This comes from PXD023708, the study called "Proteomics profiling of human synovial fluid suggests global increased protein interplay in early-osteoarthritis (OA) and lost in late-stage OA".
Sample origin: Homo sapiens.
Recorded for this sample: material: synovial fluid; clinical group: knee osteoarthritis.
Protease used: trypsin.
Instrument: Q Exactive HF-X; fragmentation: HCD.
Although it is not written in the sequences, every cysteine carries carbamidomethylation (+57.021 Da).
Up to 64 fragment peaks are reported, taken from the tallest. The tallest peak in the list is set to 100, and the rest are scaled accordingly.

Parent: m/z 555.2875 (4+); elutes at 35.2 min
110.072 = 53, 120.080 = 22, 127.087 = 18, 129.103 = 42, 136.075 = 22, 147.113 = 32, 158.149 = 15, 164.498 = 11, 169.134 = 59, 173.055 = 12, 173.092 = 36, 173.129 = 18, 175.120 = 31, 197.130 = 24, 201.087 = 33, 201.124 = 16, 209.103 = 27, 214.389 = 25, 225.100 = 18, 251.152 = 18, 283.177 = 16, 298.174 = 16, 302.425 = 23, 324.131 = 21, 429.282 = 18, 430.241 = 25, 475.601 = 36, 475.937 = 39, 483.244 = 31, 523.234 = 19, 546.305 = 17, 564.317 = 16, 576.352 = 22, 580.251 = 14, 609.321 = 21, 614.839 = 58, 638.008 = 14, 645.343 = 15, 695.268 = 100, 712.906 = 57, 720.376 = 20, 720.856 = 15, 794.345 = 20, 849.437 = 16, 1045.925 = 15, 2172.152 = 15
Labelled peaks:
695.268  b7
169.134  internal VP-CO
614.839  y11^2
712.906  y13^2
110.072  imm H
129.103  y1-H2O
475.937  y13^3+i
475.601  y13^3
147.113  y1
209.103  b2
197.130  internal VP
120.080  imm F
576.352  y5
324.131  b3
794.345  b8
523.234  b5
429.282  y4
173.129  internal VT-CO
283.177  internal PGK
201.124  internal VT
564.317  y10^2
580.251  b6
173.055  internal GD
Proposed sequence: AHDAQGDVPVTVTVHDFPGKK
Conf.: 0.99
Mods: none
Formula: C98H152N28O31
Calculated mass: 2217.1178 Da
Matched intensity: 61%
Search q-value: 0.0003
Source protein: Complement C3 (C3, P01024)
Measured neutral mass: 2217.121 Da
Peptide ends: one end was not made by the enzyme